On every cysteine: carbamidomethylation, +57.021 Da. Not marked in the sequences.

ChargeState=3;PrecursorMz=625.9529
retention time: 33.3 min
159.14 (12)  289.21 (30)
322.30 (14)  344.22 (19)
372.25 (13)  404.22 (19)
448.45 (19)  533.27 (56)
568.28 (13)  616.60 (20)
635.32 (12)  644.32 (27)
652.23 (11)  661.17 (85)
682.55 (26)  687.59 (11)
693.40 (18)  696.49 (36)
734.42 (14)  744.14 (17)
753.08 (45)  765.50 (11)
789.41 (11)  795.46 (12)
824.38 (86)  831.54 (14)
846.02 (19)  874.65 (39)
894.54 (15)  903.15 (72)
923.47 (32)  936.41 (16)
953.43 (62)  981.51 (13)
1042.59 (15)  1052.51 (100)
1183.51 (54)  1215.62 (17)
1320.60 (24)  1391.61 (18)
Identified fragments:
1052.51,y8 or b10
824.38,y6
661.17,y5 or y10++
903.15,y15++
953.43,y7
533.27,y4
1183.51,y9
753.08,y12++
874.65,y14++
696.49,y11++
923.47,b9
289.21,y2
644.32,y5-NH3
1320.60,y10
404.22,y3
344.22,a4
846.02,y13++
1391.61,y11
693.40,b7
1215.62,b11
936.41,y7-NH3
372.25,b4
159.14,immonium W
Likeliest peptide: AGGWIAHMVEYQEDNR (very high)
Error: -0.1 ppm
Matched intensity: 78%
Measured neutral mass: 1874.837 Da

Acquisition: Conditions of this sample: run type: fraction series; organism: Candidatus Nanohaloarchaeum antarcticus with Halorubrum lacusprofundi (enrichment co-culture); material: cells (whole cell protein extract); extract: SDS-PAGE gel slice, in-gel trypsin digest; fraction: gel slice below 52 kDa. Enzyme: trypsin. The spectra were recorded on Orbitrap Fusion Lumos. MS2 resolution: low (0.5 m/z tolerance).